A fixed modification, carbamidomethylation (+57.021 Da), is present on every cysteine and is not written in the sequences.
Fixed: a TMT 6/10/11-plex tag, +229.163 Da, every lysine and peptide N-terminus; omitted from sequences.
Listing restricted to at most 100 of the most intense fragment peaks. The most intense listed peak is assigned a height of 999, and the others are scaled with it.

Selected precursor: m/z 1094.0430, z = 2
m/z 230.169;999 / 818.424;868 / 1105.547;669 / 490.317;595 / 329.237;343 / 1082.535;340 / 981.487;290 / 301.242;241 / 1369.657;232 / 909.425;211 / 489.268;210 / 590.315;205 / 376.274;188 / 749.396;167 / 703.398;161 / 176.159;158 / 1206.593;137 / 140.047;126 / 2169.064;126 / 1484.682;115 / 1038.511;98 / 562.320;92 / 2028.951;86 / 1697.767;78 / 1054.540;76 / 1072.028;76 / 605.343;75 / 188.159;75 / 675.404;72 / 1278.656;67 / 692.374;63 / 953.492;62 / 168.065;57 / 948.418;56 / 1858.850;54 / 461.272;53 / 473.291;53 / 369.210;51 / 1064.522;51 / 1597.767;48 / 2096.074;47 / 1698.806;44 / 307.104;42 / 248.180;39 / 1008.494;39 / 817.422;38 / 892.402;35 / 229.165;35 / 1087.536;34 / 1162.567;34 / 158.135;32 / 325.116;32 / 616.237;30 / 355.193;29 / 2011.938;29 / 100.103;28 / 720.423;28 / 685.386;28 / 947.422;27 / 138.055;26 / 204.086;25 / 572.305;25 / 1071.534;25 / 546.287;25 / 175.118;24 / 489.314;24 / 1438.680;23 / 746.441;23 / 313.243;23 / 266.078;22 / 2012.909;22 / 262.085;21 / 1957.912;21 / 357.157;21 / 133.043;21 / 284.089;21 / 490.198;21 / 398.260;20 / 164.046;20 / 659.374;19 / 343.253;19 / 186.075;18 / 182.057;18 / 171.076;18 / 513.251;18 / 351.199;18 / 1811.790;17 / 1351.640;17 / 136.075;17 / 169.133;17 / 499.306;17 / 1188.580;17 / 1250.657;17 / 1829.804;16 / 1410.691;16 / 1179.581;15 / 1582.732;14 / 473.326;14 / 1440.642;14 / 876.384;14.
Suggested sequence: VCTLDYTPVCGSDNK, almost certain, 99%
Modifications: only the fixed ones | Error: -1.8 ppm | Explained intensity: 79% | Bond coverage: 14 of 14 | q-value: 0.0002 | Species: Nematostella vectensis | Observed mass: 2186.071 Da | Residues the ladder does not order: none
Peak labels:
* 376.274 = y1
* 490.317 = y2
* 605.343 = y3
* 692.374 = y4
* 749.396 = y5
* 909.425 = y6
* 1008.494 = y7
* 1105.547 = y8
* 1206.593 = y9
* 1369.657 = y10
* 1484.682 = y11
* 1597.767 = y12
* 1698.806 = y13
* 1858.850 = y14
* 329.237 = b1
* 489.268 = b2
* 590.315 = b3
* 703.398 = b4
* 818.424 = b5
* 981.487 = b6
* 1082.535 = b7
* 1179.581 = b8
* 1278.656 = b9
* 1438.680 = b10
* 1582.732 = b12
* 1697.767 = b13
* 473.291 = y2-NH3
* 892.402 = y6-NH3
* 1087.536 = y8-H2O
* 1188.580 = y9-H2O
* 1351.640 = y10-H2O
* 572.305 = b3-H2O
* 685.386 = b4-H2O
* 1064.522 = b7-H2O
* 301.242 = a1
* 461.272 = a2
* 562.320 = a3
* 675.404 = a4
* 953.492 = a6
* 1054.540 = a7
* 1250.657 = a9
* 1410.691 = a10
* 262.085 = int(CT)
* 357.157 = int(PVC)
* 490.198 = int(CTLD)
* 616.237 = int(PVCGSD)
* 133.043 = imm(C(cam))
* 136.075 = imm(Y)
* 230.169 = tag ion

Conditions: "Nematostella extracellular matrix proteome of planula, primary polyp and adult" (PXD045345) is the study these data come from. Organism of origin: Nematostella vectensis. Recorded for this sample: material: decellularized mesoglea (extracellular matrix). Enzymatic digestion was performed using trypsin. Mass spectrometer: Q Exactive.